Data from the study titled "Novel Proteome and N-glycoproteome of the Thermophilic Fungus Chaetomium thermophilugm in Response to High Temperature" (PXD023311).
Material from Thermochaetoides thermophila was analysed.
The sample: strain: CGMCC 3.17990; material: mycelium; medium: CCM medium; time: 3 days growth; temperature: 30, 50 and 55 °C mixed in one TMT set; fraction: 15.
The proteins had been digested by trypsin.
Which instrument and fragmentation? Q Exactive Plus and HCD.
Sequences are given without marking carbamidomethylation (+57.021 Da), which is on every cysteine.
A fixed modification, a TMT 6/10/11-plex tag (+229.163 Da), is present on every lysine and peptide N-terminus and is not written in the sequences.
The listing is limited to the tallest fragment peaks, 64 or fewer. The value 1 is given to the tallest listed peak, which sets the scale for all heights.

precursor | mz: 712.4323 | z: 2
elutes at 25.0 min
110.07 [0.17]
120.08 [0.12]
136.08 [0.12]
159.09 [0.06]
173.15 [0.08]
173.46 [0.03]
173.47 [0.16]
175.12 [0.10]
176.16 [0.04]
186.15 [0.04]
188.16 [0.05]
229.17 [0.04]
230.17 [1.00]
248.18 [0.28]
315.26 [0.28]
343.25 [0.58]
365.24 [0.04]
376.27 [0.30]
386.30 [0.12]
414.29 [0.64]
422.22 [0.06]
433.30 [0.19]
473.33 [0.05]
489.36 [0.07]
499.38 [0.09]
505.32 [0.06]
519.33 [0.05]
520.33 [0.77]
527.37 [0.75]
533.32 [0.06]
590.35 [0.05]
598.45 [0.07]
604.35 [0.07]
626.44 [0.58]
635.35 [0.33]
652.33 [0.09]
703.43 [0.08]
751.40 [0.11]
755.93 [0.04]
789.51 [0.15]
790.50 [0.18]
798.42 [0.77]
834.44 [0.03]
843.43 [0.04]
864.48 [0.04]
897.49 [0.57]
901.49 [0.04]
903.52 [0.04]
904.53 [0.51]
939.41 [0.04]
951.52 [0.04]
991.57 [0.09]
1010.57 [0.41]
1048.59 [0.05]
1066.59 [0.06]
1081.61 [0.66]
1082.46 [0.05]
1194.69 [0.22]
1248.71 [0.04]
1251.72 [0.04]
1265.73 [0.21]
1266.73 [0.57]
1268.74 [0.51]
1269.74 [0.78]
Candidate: LALVYDSGK - secure, 99%
Mods: only the fixed ones
Elemental formula: C60[13C]8H112N12[15N]2O18
Theoretical neutral mass: 1422.8488 Da
Mass error: +0.9 ppm
Intensity explained: 65%
Cleavages seen: 8 of 8
Taxon: Chaetomium thermophilum
Measured neutral mass: 1422.850 Da
Residues the ladder does not order: none
Peak identities: 136.08 = Y immonium; 230.17 = whole tag; 315.26 = a1; 343.25 = b1; 376.27 = y1; 386.30 = a2; 414.29 = b2; 433.30 = y2; 499.38 = a3; 520.33 = y3; 527.37 = b3; 598.45 = a4; 626.44 = b4; 635.35 = y4; 703.43 = precursor-H2O^2; 789.51 = b5; 798.42 = y5; 897.49 = y6; 904.53 = b6; 991.57 = b7; 1010.57 = y7; 1048.59 = b8; 1081.61 = y8